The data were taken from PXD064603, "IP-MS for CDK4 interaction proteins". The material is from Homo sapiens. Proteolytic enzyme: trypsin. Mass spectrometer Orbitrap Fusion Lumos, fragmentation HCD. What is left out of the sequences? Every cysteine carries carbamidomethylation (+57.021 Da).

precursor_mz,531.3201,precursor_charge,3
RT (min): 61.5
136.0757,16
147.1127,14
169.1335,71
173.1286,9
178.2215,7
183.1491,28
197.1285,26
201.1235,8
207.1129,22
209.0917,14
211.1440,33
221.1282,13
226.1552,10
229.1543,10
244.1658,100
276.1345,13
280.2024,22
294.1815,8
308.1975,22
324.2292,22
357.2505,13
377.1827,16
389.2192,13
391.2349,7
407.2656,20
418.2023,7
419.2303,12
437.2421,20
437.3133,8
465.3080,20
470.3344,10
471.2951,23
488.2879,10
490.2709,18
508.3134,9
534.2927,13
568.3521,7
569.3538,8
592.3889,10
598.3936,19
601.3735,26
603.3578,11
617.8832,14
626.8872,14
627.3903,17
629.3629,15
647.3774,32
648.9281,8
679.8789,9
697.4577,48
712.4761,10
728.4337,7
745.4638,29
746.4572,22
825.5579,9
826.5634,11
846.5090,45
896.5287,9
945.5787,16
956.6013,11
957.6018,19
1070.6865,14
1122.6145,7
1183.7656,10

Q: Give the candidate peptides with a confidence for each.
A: EPLPPIVTFQLIPK
Estimated probability: 99%

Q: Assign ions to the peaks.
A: 147.1127 y1+, 209.0917 b2-H2O+, 226.1552 y2-H2O+, 244.1658 y2+, 308.1975 PLP internal, 324.2292 LIP internal, 357.2505 y3+, 377.1827 TFQ internal, 389.2192 FQL internal, 407.2656 PPIV internal, 419.2303 b4-H2O+, 437.2421 b4+, 470.3344 y4+, 508.3134 PPIVT internal, 534.2927 b5+, 569.3538 y10-H2O++, 598.3936 y5+, 617.8832 y11-H2O++, 626.8872 y11++, 627.3903 y11++ isotope, 629.3629 b6-H2O+, 647.3774 b6+, 728.4337 b7-H2O+, 745.4638 y6+, 846.5090 y7+, 945.5787 y8+, 1122.6145 b10+

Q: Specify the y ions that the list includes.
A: y1, y2, y3, y4, y5, y6, y7, y8 and y11.